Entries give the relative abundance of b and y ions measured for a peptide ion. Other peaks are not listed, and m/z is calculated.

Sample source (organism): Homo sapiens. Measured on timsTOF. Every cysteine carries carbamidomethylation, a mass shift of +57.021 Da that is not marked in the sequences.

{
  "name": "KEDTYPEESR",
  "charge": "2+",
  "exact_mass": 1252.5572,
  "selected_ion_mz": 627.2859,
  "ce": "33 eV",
  "mz": [262.1510, 617.2889, 637.2828, 780.3522, 881.4000, 992.4207, 996.4269, 1125.4695],
  "intensity": [428, 999, 649, 407, 378, 342, 478, 293],
  "label": ["y2", "y5", "b5", "y6", "y7", "b8", "y8", "y9"]
}

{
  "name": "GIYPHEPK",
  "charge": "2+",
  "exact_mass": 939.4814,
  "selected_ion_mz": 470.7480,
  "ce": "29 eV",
  "mz": [244.1656, 334.1761, 373.2082, 431.2289, 510.2671, 607.3198, 697.3304, 770.3832],
  "intensity": [276, 264, 360, 153, 592, 999, 143, 533],
  "label": ["y2", "b3", "y3", "b4", "y4", "y5", "b6", "y6"]
}

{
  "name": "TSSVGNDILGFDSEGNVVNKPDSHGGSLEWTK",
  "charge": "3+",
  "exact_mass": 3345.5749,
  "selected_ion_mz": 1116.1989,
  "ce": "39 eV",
  "mz": [657.3097, 661.2787, 774.3628, 877.4470, 962.9792],
  "intensity": [999, 867, 169, 842, 518],
  "label": ["y12(2+)", "b7", "b8", "y16(2+)", "y18(2+)"]
}

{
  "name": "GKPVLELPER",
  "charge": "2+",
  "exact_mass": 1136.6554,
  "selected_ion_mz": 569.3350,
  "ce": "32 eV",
  "mz": [283.1765, 382.2449, 401.2143, 495.3289, 514.2984, 624.3715, 643.3409, 756.4250, 855.4935, 952.5462],
  "intensity": [143, 186, 527, 161, 402, 183, 493, 999, 286, 430],
  "label": ["b3", "b4", "y3", "b5", "y4", "b6", "y5", "y6", "y7", "y8"]
}

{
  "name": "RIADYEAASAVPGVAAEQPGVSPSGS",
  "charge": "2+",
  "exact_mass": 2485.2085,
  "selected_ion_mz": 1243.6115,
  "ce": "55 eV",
  "mz": [533.2566, 687.3308, 748.3624, 815.3893, 890.4366, 1048.5059, 1086.5062, 1147.5742, 1244.6270, 1339.6488],
  "intensity": [687, 999, 300, 824, 637, 612, 112, 275, 475, 986],
  "label": ["y6", "y8", "b6", "y9", "b8", "b10", "y12", "b11", "b12", "y15"]
}

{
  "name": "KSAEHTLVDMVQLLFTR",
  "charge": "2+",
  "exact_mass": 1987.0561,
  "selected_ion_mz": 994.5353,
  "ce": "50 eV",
  "mz": [423.2350, 553.2729, 654.3206, 767.4046, 866.4730, 1122.5975, 1435.7977],
  "intensity": [849, 707, 460, 999, 592, 451, 442],
  "label": ["y3", "b5", "b6", "b7", "b8", "y9", "y12"]
}

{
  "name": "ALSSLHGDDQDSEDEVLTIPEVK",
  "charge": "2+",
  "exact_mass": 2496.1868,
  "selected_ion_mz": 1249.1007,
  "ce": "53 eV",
  "mz": [472.2766, 585.3607, 609.3355, 686.4083, 781.3839, 896.4108, 1027.6034],
  "intensity": [261, 999, 593, 565, 883, 275, 535],
  "label": ["y4", "y5", "b6", "y6", "b8", "b9", "y9"]
}

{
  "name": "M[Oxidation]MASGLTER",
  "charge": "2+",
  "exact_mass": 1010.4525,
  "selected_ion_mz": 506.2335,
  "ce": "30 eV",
  "mz": [279.0832, 350.1203, 518.2933, 575.3148, 607.2578, 662.3468, 733.3839, 837.3481, 864.4244],
  "intensity": [632, 714, 520, 999, 764, 764, 591, 245, 714],
  "label": ["b2", "b3", "y4", "y5", "b6", "y6", "y7", "b8", "y8"]
}

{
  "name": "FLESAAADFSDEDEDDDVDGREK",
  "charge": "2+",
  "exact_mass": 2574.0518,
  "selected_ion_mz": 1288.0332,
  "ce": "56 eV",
  "mz": [489.2780, 619.3086, 805.3727, 818.4003, 1048.4541],
  "intensity": [666, 986, 999, 266, 146],
  "label": ["y4", "b6", "b8", "y7", "y9"]
}

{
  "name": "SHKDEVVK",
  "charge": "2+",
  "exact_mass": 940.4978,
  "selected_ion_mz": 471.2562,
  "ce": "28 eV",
  "mz": [246.1812, 468.2201, 474.2922, 589.3192, 597.2627, 696.3311, 717.4141, 795.3995],
  "intensity": [203, 413, 514, 224, 999, 478, 731, 601],
  "label": ["y2", "b4", "y4", "y5", "b5", "b6", "y6", "b7"]
}

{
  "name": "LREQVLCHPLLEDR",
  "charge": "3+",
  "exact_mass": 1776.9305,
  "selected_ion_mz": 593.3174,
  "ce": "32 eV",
  "mz": [518.7715, 532.2725, 626.3621, 645.3566, 739.4461, 742.4094, 879.4683, 899.4767, 1036.5356, 1039.4989],
  "intensity": [900, 736, 143, 340, 999, 560, 285, 351, 384, 692],
  "label": ["b8(2+)", "y4", "b5", "y5", "b6", "y6", "y7", "b7", "b8", "y8"]
}

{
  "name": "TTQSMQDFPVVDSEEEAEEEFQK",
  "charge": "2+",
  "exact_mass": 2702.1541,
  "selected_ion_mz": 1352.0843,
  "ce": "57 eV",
  "mz": [331.1612, 418.1932, 422.2398, 551.2824, 677.2923, 680.3250, 792.3193, 809.3676, 880.4047, 939.3876, 1009.4473, 1234.5773, 1354.5645],
  "intensity": [569, 579, 549, 739, 390, 859, 999, 290, 420, 789, 519, 420, 210],
  "label": ["b3", "b4", "y3", "y4", "b6", "y5", "b7", "y6", "y7", "b8", "y8", "b11", "y11"]
}

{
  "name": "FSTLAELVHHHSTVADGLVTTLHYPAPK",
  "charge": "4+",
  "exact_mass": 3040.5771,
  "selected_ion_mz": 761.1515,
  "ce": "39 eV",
  "mz": [315.2027, 336.1554, 412.2554, 413.2345, 463.7584, 514.2822, 520.2766, 563.8164, 575.3188, 636.8278, 712.3777, 741.9012, 762.4033, 780.4019, 825.4617, 841.9592, 873.4339, 885.4753, 901.9446, 926.5095, 998.5306, 1008.0209, 1027.5571, 1126.6255, 1140.5978, 1165.6106, 1297.1797, 1482.7952],
  "intensity": [599, 816, 558, 999, 483, 891, 117, 858, 624, 758, 233, 608, 682, 716, 475, 549, 791, 475, 924, 325, 400, 974, 233, 300, 466, 175, 425, 350],
  "label": ["y3", "b3", "y4", "y7(2+)", "y8(2+)", "y9(2+)", "b5", "y10(2+)", "y5", "b11(2+)", "y6", "y14(2+)", "b7", "b14(2+)", "y7", "y16(2+)", "b16(2+)", "y17(2+)", "b17(2+)", "y8", "b9", "b19(2+)", "y9", "y10", "y21(2+)", "b22(2+)", "y24(2+)", "y14"]
}

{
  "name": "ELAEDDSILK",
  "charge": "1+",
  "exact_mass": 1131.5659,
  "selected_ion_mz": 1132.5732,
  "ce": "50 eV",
  "mz": [460.3130, 575.3399, 673.2675, 873.3836, 986.4677],
  "intensity": [525, 86, 999, 964, 301],
  "label": ["y4", "y5", "b6", "b8", "b9"]
}